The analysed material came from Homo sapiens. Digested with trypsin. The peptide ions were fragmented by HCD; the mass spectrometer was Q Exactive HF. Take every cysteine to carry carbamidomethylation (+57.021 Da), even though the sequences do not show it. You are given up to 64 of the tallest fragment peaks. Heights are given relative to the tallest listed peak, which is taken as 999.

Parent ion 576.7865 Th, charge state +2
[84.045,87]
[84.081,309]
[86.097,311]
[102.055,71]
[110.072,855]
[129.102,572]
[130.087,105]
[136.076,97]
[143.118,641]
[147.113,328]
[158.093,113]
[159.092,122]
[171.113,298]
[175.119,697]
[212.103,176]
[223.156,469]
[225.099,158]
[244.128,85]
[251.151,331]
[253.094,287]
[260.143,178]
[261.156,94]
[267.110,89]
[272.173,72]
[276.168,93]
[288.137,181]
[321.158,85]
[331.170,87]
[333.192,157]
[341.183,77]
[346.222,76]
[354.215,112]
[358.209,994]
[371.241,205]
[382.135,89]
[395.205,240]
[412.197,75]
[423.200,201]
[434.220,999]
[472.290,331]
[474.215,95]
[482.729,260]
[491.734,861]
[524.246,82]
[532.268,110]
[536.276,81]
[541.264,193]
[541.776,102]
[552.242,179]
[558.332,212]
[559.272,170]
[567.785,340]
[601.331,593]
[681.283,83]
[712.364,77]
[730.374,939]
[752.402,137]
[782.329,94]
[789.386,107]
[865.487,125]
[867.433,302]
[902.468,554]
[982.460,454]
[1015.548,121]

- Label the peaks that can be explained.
  y7²⁺	434.220
y6	730.374
y8²⁺	491.734
imm(H)	110.072
y1	175.119
a2	143.118
y5	601.331
y8	982.460
precursor-H2O²⁺	567.785
y4	472.290
y7	867.433
b2	171.113
internal DH	253.094
y8-H2O²⁺	482.729
a4	395.205
y3	371.241
b4	423.200
y9²⁺	541.264
b5	552.242
internal DH-CO	225.099
y1-NH3	158.093
y3-NH3	354.215
y9-H2O²⁺	532.268
b7	782.329
internal HE	267.110
internal DHE	382.135
imm(E-H2O)	84.045
b6	681.283
a5	524.246
y6-H2O	712.364
imm(E)	102.055

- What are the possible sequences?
  AVDHEETPVR
Probability correct: 99%

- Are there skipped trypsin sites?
  No missed sites.

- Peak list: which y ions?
  y1, y3, y4, y5, y6, y7, y8 and y9.

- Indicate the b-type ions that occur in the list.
  b2, b4, b5, b6 and b7.